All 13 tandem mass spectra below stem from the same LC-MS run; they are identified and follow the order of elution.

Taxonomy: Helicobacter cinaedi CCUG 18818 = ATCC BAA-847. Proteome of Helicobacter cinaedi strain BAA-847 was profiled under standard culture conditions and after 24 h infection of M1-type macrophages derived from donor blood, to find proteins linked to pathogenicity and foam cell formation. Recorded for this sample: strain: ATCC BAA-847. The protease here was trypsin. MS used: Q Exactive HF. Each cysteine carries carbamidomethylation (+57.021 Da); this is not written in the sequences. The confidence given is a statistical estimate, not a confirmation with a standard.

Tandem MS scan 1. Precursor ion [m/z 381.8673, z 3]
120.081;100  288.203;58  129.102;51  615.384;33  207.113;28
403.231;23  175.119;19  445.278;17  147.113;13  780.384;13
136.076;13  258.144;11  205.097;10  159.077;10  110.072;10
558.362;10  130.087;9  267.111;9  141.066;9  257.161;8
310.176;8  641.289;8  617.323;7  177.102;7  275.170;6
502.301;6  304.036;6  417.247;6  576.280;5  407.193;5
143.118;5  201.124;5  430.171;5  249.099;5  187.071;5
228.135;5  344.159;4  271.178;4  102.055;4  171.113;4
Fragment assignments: {"120.081": "imm(F)", "136.076": "imm(Y)", "175.119": "y1", "207.113": "a2", "271.178": "y2-NH3", "288.203": "y2", "403.231": "y3", "407.193": "int. KYD", "502.301": "y4", "617.323": "y5", "641.289": "b5", "780.384": "y6"}
Best candidate: SFKYDVDLR picked at isotope +1 (99%)
Molecular formula: C52H79N13O16 | Monoisotopic mass: 1141.5768 Da | Matched intensity: 50% | Order taken from the database: S1-K3

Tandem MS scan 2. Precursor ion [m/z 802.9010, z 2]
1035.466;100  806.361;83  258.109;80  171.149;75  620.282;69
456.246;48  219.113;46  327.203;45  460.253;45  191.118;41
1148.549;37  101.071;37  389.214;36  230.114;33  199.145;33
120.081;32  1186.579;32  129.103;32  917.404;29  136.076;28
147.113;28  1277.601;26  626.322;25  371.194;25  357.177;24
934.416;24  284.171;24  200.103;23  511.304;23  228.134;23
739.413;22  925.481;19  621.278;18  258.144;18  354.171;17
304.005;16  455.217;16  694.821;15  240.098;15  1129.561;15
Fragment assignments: {"101.071": "imm(Q)", "129.103": "y1-H2O", "147.113": "y1", "171.149": "a2", "199.145": "b2", "228.134": "int. VQ", "230.114": "int. TQ", "240.098": "int. QE-H2O", "258.109": "int. QE", "258.144": "y2-NH3", "327.203": "b3", "357.177": "int. VQE", "371.194": "int. QEI", "389.214": "y3", "456.246": "b4", "460.253": "y4", "620.282": "y5", "694.821": "y11-NH3++", "806.361": "y6", "934.416": "y7", "1035.466": "y8", "1148.549": "y9", "1277.601": "y10"}
Best candidate: VVQEITQWCANQK picked at isotope +1 (99%)
Molecular formula: C69H110N20O22S | Monoisotopic mass: 1602.7824 Da | Matched intensity: 69% | Source protein: Isoprenyl transferase (HCBAA847_0112, A0AAI8MLY1) | Location: 39-51 | Order taken from the database: N11-Q12

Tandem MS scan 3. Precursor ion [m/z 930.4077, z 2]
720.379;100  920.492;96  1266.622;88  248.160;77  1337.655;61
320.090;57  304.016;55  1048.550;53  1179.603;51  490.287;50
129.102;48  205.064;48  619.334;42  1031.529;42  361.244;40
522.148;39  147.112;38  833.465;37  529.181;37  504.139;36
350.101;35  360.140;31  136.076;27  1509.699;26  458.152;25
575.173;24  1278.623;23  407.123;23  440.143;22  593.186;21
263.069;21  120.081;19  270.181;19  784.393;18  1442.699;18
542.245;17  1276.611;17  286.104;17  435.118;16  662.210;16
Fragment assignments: {"129.102": "y1-H2O", "147.112": "y1", "205.064": "int. M(ox)G", "248.160": "y2", "263.069": "int. DM(ox)", "286.104": "b3-CH4SO", "320.090": "int. DM(ox)G", "350.101": "b3", "360.140": "int. TEE", "361.244": "y3", "407.123": "b4", "435.118": "int. DM(ox)GD", "458.152": "b5-CH4SO", "490.287": "y4", "504.139": "b5-H2O", "522.148": "b5", "575.173": "b6-H2O", "593.186": "b6", "619.334": "y5", "662.210": "b7-H2O", "720.379": "y6", "833.465": "y7", "920.492": "y8", "1031.529": "y9-NH3", "1048.550": "y9", "1266.622": "y11", "1337.655": "y12", "1509.699": "y14"}
Best candidate: SDM(ox)GDASMQSITEEITK picked at isotope +1 (99%)
Molecular formula: C73H123N19O33S2 | Monoisotopic mass: 1857.7972 Da | Matched intensity: 79% | Order taken from the database: S1-M3, S7-M8

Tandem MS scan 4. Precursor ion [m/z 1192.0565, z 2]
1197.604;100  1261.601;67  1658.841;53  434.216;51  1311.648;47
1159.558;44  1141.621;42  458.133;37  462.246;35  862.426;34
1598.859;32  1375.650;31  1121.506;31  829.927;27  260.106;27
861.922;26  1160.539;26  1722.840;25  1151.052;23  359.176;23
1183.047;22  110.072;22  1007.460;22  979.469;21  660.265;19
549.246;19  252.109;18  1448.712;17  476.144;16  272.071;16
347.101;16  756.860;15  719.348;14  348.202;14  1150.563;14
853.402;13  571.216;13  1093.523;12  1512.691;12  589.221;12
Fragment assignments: {"110.072": "imm(H)", "252.109": "int. HN", "260.106": "int. VC", "272.071": "b2-H2O", "347.101": "int. CAD", "348.202": "int. PLH", "434.216": "y3", "458.133": "b4-H2O", "462.246": "int. PLHN", "476.144": "b4", "549.246": "y4", "571.216": "b5-H2O", "589.221": "b5", "660.265": "b6", "719.348": "y6", "756.860": "y13++", "829.927": "y15-CH4SO++", "853.402": "y15-NH3++", "861.922": "y15++", "862.426": "y15++ M+1", "979.469": "y8", "1007.460": "b9", "1093.523": "y9", "1121.506": "b10", "1159.558": "p-CH4SO++", "1183.047": "p-NH3++", "1197.604": "y11-CH4SO", "1261.601": "y11", "1311.648": "y12-CH4SO", "1375.650": "y12", "1448.712": "y13-CH4SO", "1512.691": "y13", "1658.841": "y15-CH4SO", "1722.840": "y15"}
Best candidate: ECADLAPLHNPANLM(ox)GIDVCR picked at isotope +1 (99%)
Molecular formula: C98H160N30O33S3 | Monoisotopic mass: 2381.0926 Da | Matched intensity: 86% | Source protein: Acetate kinase (ackA, A0AAI8MPH9) | Location: 115-135 | Order taken from the database: E1-D4, P7-L8, P11-A12, L14-M15, G16-I17, V19-R21

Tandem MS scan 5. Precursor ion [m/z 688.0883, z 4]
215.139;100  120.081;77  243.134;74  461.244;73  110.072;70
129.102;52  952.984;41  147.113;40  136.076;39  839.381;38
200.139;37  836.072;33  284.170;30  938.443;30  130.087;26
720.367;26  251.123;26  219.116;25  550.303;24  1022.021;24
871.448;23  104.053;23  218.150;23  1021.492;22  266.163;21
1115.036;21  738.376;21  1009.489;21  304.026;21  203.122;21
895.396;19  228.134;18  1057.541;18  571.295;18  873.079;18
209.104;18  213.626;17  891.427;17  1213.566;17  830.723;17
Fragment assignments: {"104.053": "imm(M)", "110.072": "imm(H)", "120.081": "imm(F)", "129.102": "y1-H2O", "130.087": "y1-NH3", "136.076": "imm(Y)", "147.113": "y1", "209.104": "int. AH", "215.139": "a2", "243.134": "b2", "284.170": "y2", "571.295": "y4", "720.367": "y11-NH3++", "836.072": "y20+++", "871.448": "y14++", "952.984": "y15++"}
Best candidate: IEMFDAHYDAVRPIFKEDWTHK picked at isotope +1 (90%)
Molecular formula: C127H182N32O35S | Monoisotopic mass: 2747.3166 Da | Matched intensity: 54% | Order taken from the database: I1-E2, M3-H7, D9-D18, W19-T20

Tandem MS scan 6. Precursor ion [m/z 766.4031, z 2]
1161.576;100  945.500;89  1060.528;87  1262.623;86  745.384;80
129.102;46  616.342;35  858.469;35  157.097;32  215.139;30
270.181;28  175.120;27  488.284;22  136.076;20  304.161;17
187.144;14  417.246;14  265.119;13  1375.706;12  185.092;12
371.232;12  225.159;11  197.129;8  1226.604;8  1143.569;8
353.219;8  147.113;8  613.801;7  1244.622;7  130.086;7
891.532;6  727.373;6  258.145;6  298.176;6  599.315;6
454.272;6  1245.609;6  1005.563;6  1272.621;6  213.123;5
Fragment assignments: {"129.102": "a2", "157.097": "b2", "175.120": "y1", "187.144": "int. LT-CO", "197.129": "int. LT-H2O", "215.139": "int. LT", "270.181": "b3", "304.161": "y2", "353.219": "b4-H2O", "371.232": "b4", "417.246": "y3", "488.284": "y4", "599.315": "y5-NH3", "616.342": "y5", "727.373": "y6-H2O", "745.384": "y6", "858.469": "y7", "945.500": "y8", "1060.528": "y9", "1143.569": "y10-H2O", "1161.576": "y10", "1244.622": "y11-H2O", "1262.623": "y11", "1375.706": "y12"}
Best candidate: GVLTTDSIEQAIER (99%)
Molecular formula: C64H110N18O25 | Monoisotopic mass: 1530.7890 Da | Matched intensity: 86% | Source protein: 6,7-dimethyl-8-ribityllumazine synthase (ribH, A0AAI8MMR0) | Location: 115-128 | Order taken from the database: G1-V2

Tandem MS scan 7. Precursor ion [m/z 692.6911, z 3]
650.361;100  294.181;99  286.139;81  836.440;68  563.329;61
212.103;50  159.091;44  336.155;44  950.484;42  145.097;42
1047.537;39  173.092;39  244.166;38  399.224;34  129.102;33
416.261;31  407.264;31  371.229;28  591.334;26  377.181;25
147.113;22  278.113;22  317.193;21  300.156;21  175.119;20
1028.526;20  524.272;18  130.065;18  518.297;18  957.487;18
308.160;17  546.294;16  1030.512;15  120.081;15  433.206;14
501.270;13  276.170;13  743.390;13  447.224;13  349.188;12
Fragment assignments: {"120.081": "imm(F)", "145.097": "a2", "159.091": "imm(W)", "173.092": "b2", "175.119": "y1", "212.103": "int. PN", "244.166": "a3", "286.139": "int. AVD", "317.193": "y3", "416.261": "y4", "524.272": "y9++", "563.329": "y5", "650.361": "y6", "743.390": "b7", "836.440": "y7", "950.484": "y8", "957.487": "b9", "1028.526": "b10", "1030.512": "y9-NH3", "1047.537": "y9"}
Best candidate: TAVDKIDVDAPNWSFVAAR picked at isotope +1 (99%)
Molecular formula: C93H143N25O29 | Monoisotopic mass: 2074.0484 Da | Matched intensity: 60% | Order taken from the database: T1-A2, V3-D7, V8-D9

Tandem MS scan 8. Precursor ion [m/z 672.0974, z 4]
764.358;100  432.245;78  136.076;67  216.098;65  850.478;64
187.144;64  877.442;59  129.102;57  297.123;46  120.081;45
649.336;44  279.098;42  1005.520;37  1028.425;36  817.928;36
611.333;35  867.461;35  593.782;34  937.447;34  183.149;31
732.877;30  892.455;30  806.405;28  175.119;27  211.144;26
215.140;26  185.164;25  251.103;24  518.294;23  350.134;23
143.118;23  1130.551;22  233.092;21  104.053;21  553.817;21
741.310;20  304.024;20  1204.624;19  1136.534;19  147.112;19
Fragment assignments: {"120.081": "imm(F)", "129.102": "y1-H2O", "136.076": "imm(Y)", "147.112": "y1", "251.103": "a2", "279.098": "b2", "350.134": "int. SFD", "432.245": "y4", "553.817": "y11++", "611.333": "y12++", "732.877": "y14++", "741.310": "b6", "817.928": "y16++", "850.478": "y8", "867.461": "y17++", "1204.624": "y12-NH3"}
Best candidate: YDLSFDPIVGINEN(deam)GAKPHALPSTK picked at isotope +1 (90%)
Molecular formula: C121H186N30O39 | Monoisotopic mass: 2683.3493 Da | Matched intensity: 42% | Order taken from the database: Y1-D2, L3-D6, P7-I8, G10-I11, N12-E13, G15-K17, P18-L21, P22-T24

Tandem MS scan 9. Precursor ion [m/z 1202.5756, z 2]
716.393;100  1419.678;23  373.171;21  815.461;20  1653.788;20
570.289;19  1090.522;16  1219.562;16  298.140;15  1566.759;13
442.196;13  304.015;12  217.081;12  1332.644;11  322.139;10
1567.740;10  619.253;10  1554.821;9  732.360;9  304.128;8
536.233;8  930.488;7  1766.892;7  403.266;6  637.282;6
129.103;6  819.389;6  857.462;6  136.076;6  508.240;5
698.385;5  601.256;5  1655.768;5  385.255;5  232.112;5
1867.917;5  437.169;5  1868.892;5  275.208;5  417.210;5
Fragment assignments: {"129.103": "y1-H2O", "136.076": "imm(Y)", "217.081": "b2", "275.208": "y2", "298.140": "b3-H2O", "304.128": "int. GYT-H2O", "322.139": "int. GYT", "373.171": "b4", "385.255": "y3-H2O", "403.266": "y3", "442.196": "int. PSEQ", "508.240": "a5", "536.233": "b5", "570.289": "int. PSEQK", "637.282": "b6", "698.385": "y6-H2O", "716.393": "y6", "732.360": "b7-H2O", "815.461": "y7", "819.389": "b8-H2O", "930.488": "y8", "1090.522": "y9", "1219.562": "y10", "1332.644": "y11", "1419.678": "y12", "1566.759": "y13", "1653.788": "y14", "1867.917": "y16"}
Best candidate: DTVGYTLSFSLECDVPSEQKK picked at isotope +1 (99%)
Molecular formula: C104H163N25O38S | Monoisotopic mass: 2402.1312 Da | Matched intensity: 82% | Source protein: Outer membrane protein (HCBAA847_0796, A0AAI8MLX4) | Location: 122-142 | Order taken from the database: D1-T2, V3-G4, P16-E18

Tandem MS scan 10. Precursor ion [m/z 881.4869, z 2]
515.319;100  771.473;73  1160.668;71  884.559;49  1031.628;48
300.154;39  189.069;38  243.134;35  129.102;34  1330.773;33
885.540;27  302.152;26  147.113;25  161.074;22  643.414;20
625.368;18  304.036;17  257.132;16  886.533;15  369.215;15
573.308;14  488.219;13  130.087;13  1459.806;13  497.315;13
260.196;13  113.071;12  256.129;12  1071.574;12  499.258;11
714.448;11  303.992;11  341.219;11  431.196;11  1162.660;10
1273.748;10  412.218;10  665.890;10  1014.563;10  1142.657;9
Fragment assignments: {"129.102": "y1-H2O", "130.087": "y1-NH3", "147.113": "y1", "161.074": "a2", "189.069": "b2", "243.134": "int. LE", "256.129": "int. PSA", "260.196": "y2", "300.154": "int. LEG", "302.152": "b3", "369.215": "int. PSAI", "431.196": "b4", "488.219": "b5", "515.319": "y5", "643.414": "y6", "665.890": "y13++", "714.448": "y7", "771.473": "y8", "884.559": "y9", "1031.628": "y10", "1142.657": "y11-H2O", "1160.668": "y11", "1273.748": "y12", "1330.773": "y13", "1459.806": "y14"}
Best candidate: GMLEGIEFLGAKPSAIK picked at isotope +1 (99%)
Molecular formula: C80H133N19O23S | Monoisotopic mass: 1759.9542 Da | Matched intensity: 78% | Source protein: Carbamoyl phosphate synthase large chain (carB, A0AAI8QGU9) | Location: 106-122 | Order taken from the database: G1-M2, P13-A15

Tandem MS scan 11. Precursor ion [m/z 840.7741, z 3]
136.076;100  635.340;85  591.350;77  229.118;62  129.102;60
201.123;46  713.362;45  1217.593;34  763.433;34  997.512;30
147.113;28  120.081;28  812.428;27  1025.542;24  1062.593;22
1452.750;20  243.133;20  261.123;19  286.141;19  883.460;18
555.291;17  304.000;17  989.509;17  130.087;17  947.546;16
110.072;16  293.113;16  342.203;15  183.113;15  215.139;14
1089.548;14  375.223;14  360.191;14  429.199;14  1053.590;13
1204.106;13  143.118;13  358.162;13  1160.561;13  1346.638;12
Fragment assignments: {"110.072": "imm(H)", "129.102": "y1-H2O", "130.087": "y1-NH3", "136.076": "imm(Y)", "147.113": "y1", "201.123": "a2", "215.139": "int. LE-CO", "229.118": "b2", "243.133": "int. LE", "261.123": "int. PY", "342.203": "b3", "358.162": "int. DLE", "360.191": "int. PYV", "375.223": "y3", "429.199": "int. DLEA", "635.340": "y5", "763.433": "y6", "947.546": "y8", "989.509": "y17++", "1062.593": "y9", "1089.548": "y19++", "1452.750": "y12"}
Best candidate: IDLEASTSHLYNLDAIKPYVEK picked at isotope +1 (90%)
Molecular formula: C114H179N27O37 | Monoisotopic mass: 2518.2955 Da | Matched intensity: 60% | Order taken from the database: I1-D2, E4-A5, S6-L10, Y11-L13, A15-I16, P18-Y19, V20-E21

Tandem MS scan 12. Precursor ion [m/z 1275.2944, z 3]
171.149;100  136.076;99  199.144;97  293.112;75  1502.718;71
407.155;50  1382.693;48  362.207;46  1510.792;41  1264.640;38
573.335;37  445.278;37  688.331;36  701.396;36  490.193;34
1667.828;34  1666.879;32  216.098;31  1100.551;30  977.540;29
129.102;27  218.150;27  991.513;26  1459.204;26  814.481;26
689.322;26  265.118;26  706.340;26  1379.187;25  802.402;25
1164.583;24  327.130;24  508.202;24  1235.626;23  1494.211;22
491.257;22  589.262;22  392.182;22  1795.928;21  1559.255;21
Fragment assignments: {"129.102": "y1-H2O", "136.076": "imm(Y)", "171.149": "a2", "199.144": "b2", "216.098": "int. NT", "218.150": "y2", "265.118": "int. YE-CO", "293.112": "int. YE", "362.207": "b3", "392.182": "int. VYE", "407.155": "int. YEN", "445.278": "y4", "508.202": "int. YENT", "573.335": "y5", "688.331": "b6-H2O", "701.396": "y6", "706.340": "b6", "802.402": "b7-NH3", "814.481": "y7", "977.540": "y8", "991.513": "y17++", "1100.551": "y19++", "1164.583": "y20++", "1235.626": "y10", "1264.640": "y22++", "1379.187": "y24++", "1382.693": "y11", "1459.204": "y25++", "1494.211": "y26-NH3++", "1502.718": "y26++", "1510.792": "y12", "1559.255": "y27++", "1666.879": "y14", "1795.928": "y15"}
Best candidate: VVYENTLSCTQSLQSMSVEGVKFEEYLQQNIAK picked at isotope +1 (99%)
Molecular formula: C166H264N42O57S2 | Monoisotopic mass: 3821.8492 Da | Matched intensity: 89% | Source protein: Elongation factor Ts (tsf, A0AAI8QG51) | Location: 101-133 | Order taken from the database: E4-T6, T10-Q11, S12-L13, S15-M16, S17-V18, G20-V21, N30-I31, A32-K33

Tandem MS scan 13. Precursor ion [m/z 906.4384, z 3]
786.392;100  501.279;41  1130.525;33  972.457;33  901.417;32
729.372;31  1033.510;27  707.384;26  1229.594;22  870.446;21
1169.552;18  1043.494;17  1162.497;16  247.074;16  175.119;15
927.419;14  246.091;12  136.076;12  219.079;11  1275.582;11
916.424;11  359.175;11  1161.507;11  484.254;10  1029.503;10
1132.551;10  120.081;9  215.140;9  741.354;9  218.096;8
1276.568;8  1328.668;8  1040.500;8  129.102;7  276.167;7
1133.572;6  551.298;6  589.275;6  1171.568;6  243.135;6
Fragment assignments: {"120.081": "imm(F)", "136.076": "imm(Y)", "175.119": "y1", "551.298": "y4", "707.384": "y6", "741.354": "b6", "870.446": "y7", "927.419": "b8", "1033.510": "y8", "1040.500": "b9", "1169.552": "b10", "1229.594": "y10-H2O"}
Best candidate: VEHDFIGELEIADDVYYGVQTFR picked at isotope +2 (90%)
Molecular formula: C124H179N29O40 | Monoisotopic mass: 2714.2864 Da | Matched intensity: 28% | Source protein: Aspartate ammonia-lyase (aspA, A0AAI8QH55) | Location: 5-27 | Order taken from the database: V1-I6, G7-E8, I11-V15, G18-V19, Q20-F22